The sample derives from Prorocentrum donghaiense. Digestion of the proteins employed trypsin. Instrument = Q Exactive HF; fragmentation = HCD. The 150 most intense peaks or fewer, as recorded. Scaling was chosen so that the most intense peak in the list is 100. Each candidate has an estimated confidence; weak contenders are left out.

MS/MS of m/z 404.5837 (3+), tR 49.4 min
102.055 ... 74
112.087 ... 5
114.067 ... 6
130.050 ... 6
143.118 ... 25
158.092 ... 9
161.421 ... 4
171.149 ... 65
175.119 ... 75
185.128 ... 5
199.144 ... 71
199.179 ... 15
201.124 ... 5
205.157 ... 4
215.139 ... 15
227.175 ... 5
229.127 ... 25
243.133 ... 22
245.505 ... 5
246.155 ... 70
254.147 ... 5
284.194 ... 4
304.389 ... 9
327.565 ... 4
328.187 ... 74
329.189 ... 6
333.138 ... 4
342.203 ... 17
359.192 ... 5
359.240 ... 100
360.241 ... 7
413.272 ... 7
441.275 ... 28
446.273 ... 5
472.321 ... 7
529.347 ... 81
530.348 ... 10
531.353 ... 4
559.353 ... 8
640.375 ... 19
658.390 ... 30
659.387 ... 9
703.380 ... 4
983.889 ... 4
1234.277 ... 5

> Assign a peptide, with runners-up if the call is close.
VVELIEGLLAR [99%]

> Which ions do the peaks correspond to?
102.055 is imm(E) | 112.087 is imm(R-NH3) | 158.092 is y1-NH3 | 171.149 is a2 | 175.119 is y1 | 185.128 is internal-LA | 199.144 is b2 | 199.179 is internal-LI-CO | 215.139 is internal-EL-CO | 227.175 is internal-LI | 229.127 is y2-NH3 | 243.133 is internal-EL | 246.155 is y2 | 284.194 is internal-GLL | 328.187 is b3 | 329.189 is b3 iso1 | 342.203 is internal-VEL | 359.240 is y3 | 360.241 is y3 iso1 | 413.272 is a4 | 441.275 is b4 | 472.321 is y4 | 529.347 is y5 | 530.348 is y5 iso1 | 531.353 is y5 iso2 | 640.375 is y6-H2O | 658.390 is y6

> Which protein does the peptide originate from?
Uncharacterized protein (PCOR1329_LOCUS26182, A0ABN9S5G0, Prorocentrum cordatum), residues 54 to 64.

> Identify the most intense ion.
The identity of the m/z 359.240 peak is y3: the last 3 residues (LAR), charge 1+.

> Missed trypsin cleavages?
Missed cleavages: none.

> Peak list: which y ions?
y1, y2, y3, y4, y5 and y6.